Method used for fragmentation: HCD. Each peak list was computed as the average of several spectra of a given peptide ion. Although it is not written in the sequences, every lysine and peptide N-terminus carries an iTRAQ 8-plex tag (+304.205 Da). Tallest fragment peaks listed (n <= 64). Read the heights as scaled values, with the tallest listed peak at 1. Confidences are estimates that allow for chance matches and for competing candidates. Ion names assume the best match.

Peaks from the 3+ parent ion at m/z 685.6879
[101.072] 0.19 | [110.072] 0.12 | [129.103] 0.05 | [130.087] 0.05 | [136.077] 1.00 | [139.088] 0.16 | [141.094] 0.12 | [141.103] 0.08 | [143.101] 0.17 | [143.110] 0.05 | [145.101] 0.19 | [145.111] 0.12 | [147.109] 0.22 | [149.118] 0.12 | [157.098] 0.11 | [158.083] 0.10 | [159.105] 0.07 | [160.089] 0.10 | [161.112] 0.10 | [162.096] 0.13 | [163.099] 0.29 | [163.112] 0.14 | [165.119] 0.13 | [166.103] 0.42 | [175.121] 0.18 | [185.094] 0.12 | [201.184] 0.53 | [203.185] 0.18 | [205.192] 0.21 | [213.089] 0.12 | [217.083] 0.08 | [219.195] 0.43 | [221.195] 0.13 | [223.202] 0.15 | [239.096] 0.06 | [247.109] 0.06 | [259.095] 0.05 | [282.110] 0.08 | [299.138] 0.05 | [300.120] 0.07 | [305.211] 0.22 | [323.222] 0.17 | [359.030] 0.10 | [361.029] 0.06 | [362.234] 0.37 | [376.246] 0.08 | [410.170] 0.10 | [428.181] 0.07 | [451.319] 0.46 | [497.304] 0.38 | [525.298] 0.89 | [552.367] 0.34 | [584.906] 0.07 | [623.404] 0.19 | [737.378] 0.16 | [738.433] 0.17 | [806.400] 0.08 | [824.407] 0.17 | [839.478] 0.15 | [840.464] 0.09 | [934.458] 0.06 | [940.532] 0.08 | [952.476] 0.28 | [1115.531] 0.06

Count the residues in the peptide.
A total of 13 residues.

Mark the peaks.
451.32 = y1 | 552.37 = y2 | 623.40 = y3 | 738.43 = y4 | 839.48 = y5 | 940.53 = y6 | 362.23 = b1 | 525.30 = b2 | 737.38 = b4 | 824.41 = b5 | 952.48 = b6 | 1115.53 = b7 | 806.40 = b5-H2O | 934.46 = b6-H2O | 497.30 = a2 | 185.09 = internal PN[Deamidated]-CO | 213.09 = internal PN[Deamidated] | 217.08 = internal TD | 282.11 = internal PN[Deamidated]S-H2O | 300.12 = internal PN[Deamidated]S | 428.18 = internal PN[Deamidated]SQ | 101.07 = imm(Q) | 136.08 = imm(Y) | 305.21 = tag ion

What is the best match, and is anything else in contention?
{"GYPN[Deamidated]SQYTTDATK": 0.99}

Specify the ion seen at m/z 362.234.
m/z 362.234 represents b1, namely the first residue (G), charge 1+.